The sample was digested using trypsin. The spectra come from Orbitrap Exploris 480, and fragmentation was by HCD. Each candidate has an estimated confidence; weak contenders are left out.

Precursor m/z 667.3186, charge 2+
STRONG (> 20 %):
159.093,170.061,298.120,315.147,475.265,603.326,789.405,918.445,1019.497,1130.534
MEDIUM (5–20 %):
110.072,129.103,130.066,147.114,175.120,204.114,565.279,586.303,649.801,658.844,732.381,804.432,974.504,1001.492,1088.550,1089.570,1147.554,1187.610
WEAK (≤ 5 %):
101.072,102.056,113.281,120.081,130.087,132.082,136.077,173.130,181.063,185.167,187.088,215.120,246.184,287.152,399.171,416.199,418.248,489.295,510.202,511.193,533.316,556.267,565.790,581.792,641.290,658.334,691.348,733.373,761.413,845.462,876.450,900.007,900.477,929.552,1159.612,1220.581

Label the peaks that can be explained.
175.120 -> y1, 418.248 -> y4, 475.265 -> y5, 603.326 -> y6, 789.405 -> y7, 918.445 -> y8, 1019.497 -> y9, 1147.554 -> y10, 315.147 -> b2, 416.199 -> b3, 586.303 -> y6-NH3, 1001.492 -> y9-H2O, 1130.534 -> y10-NH3, 565.279 -> y10-H2O++, 298.120 -> b2-NH3, 399.171 -> b3-NH3, 287.152 -> a2, 101.072 -> immonium Q, 102.056 -> immonium E, 159.093 -> immonium W

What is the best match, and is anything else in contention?
#1 WQTEWQGGSVR (confidence 99%)
Likely also present: RFEGLEIENVK, charge 2, m/z 667.36; its peaks: 147.114 -> y1, 246.184 -> y2, 845.462 -> b7, 974.504 -> b8, 1088.550 -> b9, 1187.610 -> b10